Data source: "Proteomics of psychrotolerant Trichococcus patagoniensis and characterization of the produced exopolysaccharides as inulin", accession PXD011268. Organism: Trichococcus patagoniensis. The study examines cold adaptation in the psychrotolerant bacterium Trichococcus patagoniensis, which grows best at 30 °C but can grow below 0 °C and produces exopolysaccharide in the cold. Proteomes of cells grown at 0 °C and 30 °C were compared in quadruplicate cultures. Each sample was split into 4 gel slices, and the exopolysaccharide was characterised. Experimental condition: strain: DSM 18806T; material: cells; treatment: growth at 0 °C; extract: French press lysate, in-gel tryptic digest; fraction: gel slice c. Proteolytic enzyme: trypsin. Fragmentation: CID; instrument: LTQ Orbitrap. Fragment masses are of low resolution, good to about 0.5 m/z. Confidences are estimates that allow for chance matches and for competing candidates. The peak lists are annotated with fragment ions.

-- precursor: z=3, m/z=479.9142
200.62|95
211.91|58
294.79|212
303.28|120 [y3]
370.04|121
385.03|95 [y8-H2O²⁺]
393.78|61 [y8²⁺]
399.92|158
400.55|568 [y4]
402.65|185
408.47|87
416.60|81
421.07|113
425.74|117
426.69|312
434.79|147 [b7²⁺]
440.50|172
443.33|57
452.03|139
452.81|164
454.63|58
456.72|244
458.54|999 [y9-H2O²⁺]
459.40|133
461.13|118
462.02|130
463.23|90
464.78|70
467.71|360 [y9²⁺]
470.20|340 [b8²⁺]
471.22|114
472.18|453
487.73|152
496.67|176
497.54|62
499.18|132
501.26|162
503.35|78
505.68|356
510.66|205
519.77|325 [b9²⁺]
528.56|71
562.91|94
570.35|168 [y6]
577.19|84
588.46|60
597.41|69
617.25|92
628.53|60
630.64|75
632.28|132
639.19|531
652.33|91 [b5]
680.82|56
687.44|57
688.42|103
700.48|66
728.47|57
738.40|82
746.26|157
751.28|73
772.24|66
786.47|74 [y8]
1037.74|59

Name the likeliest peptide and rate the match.
RGKYM[+15.9949]SEAVPAGR
Probability correct: 0.99

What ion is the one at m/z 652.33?
The ion observed at m/z 652.33 is b5. It represents the first 5 residues (RGKYM), charge 1+.

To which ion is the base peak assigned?
m/z: 458.54 | Ion: y9-H2O²⁺ | Description: the last 9 residues (MSEAVPAGR), charge 2+ after loss of water

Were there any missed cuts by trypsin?
The missed-cleavage count is 2, with no cut after R1 and K3.

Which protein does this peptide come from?
Malonyl CoA-acyl carrier protein transacylase (C8U37_10976, A0A2T5IKG3), residues 114 to 126.